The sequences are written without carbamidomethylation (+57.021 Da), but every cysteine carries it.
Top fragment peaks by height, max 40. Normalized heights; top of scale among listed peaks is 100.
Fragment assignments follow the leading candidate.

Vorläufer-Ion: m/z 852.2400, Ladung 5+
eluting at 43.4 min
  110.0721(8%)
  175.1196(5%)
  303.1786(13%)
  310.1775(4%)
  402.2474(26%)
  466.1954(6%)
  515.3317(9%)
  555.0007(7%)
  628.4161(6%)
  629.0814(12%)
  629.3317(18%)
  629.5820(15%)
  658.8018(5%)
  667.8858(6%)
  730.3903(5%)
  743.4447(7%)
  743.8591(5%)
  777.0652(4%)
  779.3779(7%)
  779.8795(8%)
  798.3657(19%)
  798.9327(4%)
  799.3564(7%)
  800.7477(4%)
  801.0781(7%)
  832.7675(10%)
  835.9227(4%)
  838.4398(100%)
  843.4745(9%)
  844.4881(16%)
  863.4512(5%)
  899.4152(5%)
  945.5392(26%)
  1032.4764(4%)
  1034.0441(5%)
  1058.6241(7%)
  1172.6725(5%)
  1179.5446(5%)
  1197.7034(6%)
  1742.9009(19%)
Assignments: y1 175.1196, y2 303.1786, y3 402.2474, y4 515.3317, y5 628.4161, y6 743.4447, y7 844.4881, y8 945.5392, y9 1058.6241, y10 1172.6725, y16-NH3 1742.9009
Possible identities:
- IIPDRDGSDPYQEPKRRGIFRQIDSGSNLTTDLIVQR as its M+1 isotope, tentative, 45%
- IIPDRDGSDPYQEPKRRGIFRQ[Deamidated]IDSGSNLTTDLIVQR, doubtful, 20%
- IIPDRDGSDPYQ[Deamidated]EPKRRGIFRQIDSGSNLTTDLIVQR, doubtful, 15%
- IIPDRDGSDPYQEPKRRGIFRQIDSGSN[Deamidated]LTTDLIVQR, doubtful, 10%
Organism: Homo sapiens

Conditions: The biological material was derived from Homo sapiens. Fragmentation was carried out by HCD.